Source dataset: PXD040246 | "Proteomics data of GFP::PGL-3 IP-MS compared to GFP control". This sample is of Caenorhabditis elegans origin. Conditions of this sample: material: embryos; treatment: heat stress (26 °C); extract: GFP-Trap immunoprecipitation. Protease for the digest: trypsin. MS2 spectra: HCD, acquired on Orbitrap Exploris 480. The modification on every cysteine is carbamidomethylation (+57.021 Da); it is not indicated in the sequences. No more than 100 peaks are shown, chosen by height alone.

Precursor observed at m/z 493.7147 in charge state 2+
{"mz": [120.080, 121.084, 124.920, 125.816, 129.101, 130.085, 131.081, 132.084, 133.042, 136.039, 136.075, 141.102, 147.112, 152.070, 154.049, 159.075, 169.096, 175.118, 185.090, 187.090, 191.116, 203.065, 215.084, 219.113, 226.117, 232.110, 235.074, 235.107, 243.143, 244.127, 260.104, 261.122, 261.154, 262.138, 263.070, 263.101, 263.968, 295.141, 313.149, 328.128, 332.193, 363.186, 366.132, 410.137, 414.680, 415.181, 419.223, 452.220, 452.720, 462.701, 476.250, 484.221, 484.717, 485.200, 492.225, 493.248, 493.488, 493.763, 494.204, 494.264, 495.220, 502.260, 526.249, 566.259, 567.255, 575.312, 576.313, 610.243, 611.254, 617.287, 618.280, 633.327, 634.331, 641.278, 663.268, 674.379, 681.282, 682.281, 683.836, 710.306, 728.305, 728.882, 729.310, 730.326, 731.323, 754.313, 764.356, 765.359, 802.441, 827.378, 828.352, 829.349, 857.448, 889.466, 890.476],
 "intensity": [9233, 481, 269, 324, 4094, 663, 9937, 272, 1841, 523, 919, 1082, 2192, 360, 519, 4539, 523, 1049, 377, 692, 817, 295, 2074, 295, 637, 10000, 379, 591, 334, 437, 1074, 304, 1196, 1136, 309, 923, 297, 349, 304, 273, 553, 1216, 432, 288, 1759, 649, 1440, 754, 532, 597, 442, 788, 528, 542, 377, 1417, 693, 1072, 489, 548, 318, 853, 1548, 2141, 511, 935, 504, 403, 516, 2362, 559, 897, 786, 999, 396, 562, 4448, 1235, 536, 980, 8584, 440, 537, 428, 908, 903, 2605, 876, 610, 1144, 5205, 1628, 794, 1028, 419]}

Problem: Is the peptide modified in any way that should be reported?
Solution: Yes. Present: oxidation on M5.

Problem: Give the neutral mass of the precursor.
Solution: Multiplying (m/z − 1.00728) by 2 gives a neutral mass of 985.415 Da.

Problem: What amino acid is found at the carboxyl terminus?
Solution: It is lysine (K).

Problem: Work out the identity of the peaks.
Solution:
147.112  y1
261.154  y2
332.193  y3
419.223  y4
566.259  y5
681.282  y6
828.352  y7
414.680  y7 2+
159.075  b2
129.101  y1-H2O
130.085  y1-NH3
243.143  y2-H2O
244.127  y2-NH3
502.260  y5-CH4SO
617.287  y6-CH4SO
663.268  y6-H2O
764.356  y7-CH4SO
131.081  a2
485.200  prec-NH3 2+
191.116  int(AF-CO)
219.113  int(AF)
235.074  int(M(ox)S)
235.107  int(FD-CO)
263.070  int(DM(ox))
263.101  int(FD)
410.137  int(FDM(ox))
120.080  immonium F
121.084  immonium F isotope
132.084  a2 isotope
415.181  y7 2+ isotope
682.281  y6 isotope
765.359  y7-CH4SO isotope
829.349  y7 isotope

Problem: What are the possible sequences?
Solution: SAFDM(ox)SANK (high)

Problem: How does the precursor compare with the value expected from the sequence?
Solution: Calc. m/z 493.7160, error -2.7 ppm.

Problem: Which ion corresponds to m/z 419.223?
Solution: That's y4 at m/z 419.223, in other words the last 4 residues (SANK), charge 1+.

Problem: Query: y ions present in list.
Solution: y1, y2, y3, y4, y5, y6 and y7.